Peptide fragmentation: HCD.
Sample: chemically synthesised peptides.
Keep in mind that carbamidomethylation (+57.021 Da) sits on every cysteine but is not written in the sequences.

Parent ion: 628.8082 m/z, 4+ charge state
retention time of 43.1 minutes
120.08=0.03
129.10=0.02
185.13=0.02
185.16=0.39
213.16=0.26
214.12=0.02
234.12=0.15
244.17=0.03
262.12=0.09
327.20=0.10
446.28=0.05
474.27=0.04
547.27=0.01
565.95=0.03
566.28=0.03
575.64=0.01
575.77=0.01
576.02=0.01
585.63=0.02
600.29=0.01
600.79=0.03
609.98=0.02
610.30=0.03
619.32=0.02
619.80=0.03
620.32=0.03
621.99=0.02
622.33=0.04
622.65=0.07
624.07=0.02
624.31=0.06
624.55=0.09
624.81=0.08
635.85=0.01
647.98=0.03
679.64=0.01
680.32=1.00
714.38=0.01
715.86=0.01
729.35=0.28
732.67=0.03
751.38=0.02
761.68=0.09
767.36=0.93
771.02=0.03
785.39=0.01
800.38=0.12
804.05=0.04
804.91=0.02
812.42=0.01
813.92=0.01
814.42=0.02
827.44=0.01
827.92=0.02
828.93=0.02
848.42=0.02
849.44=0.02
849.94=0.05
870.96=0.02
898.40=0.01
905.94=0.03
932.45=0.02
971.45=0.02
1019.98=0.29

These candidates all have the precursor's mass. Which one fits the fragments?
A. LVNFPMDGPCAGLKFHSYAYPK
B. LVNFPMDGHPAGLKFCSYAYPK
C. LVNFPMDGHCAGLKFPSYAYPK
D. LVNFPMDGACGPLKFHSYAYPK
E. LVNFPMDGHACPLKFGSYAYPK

LVNFPMDGHACPLKFGSYAYPK, listed as E. Matched ions (b and y): 14 for A, 15 for B, 16 for C, 14 for D and 19 for E.

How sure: 99%
Labelled peaks: 244.17 y2 +PK, 785.39 y7, 932.45 y8 +F, 635.85 y11(2+) +PLK, 715.86 y12(2+) +C, 751.38 y13(2+) +A, 848.42 y15(2+) +GH, 565.95 y15(3+), 905.94 y16(2+) +D, 971.45 y17(2+) +M, 647.98 y17(3+), 1019.98 y18(2+) +P, 680.32 y18(3+), 729.35 y19(3+) +F, 767.36 y20(3+) +N, 575.77 y20(4+), 800.38 y21(3+) +V, 213.16 b2 +LV, 327.20 b3 +N, 474.27 b4 +F, 129.10 y1-H2O, 185.16 a2, 446.28 a4, 624.31 precursor-H2O(4+), 624.55 precursor-NH3(4+), 214.12 int. VN, 234.12 int. NF-CO, 262.12 int. NF, 120.08 F immonium, 566.28 y15(3+) iso1, 576.02 y20(4+) iso1, 624.81 precursor-NH3(4+) iso1